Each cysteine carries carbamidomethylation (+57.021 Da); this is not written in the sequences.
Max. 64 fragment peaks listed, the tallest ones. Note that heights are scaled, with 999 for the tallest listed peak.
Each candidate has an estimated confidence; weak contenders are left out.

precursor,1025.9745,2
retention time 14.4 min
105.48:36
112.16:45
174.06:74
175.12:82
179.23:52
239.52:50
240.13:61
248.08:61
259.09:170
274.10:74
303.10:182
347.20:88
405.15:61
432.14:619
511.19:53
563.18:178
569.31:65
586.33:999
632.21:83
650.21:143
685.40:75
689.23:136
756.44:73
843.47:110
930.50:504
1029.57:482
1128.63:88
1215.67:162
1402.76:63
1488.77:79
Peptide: [+42.0106]-MEEMSGESVVSSAVPAAATR
Estimated confidence: 0.99
Molecular formula: C83H139N23O33S2; Calculated mass: 2049.9347 Da; Mass error: -0.1 ppm; Matched intensity: 93%; Cleavages seen: 15 of 19; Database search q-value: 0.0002; Observed mass: 2049.934 Da; Order not fixed by the main ion series: G6-E7, P15-A17, A18-T19
Fragment matches:
mz,ion
586.33,y6
432.14,b3
930.50,y10
1029.57,y11
303.10,b2
563.18,b4
259.09,internal EE
1215.67,y13
650.21,b5
689.23,b6-H2O
843.47,y9
347.20,y3
1128.63,y12
632.21,b5-H2O
175.12,y1
1488.77,y16
685.40,y7
274.10,internal SGE
174.06,b1
756.44,y8
569.31,y6-NH3
405.15,internal EMSG
240.13,internal PAA

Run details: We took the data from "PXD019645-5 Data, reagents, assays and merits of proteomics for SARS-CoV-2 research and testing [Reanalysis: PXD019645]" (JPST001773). Proteolytic enzyme: trypsin. Tandem mass spectra were obtained on Orbitrap Fusion Lumos.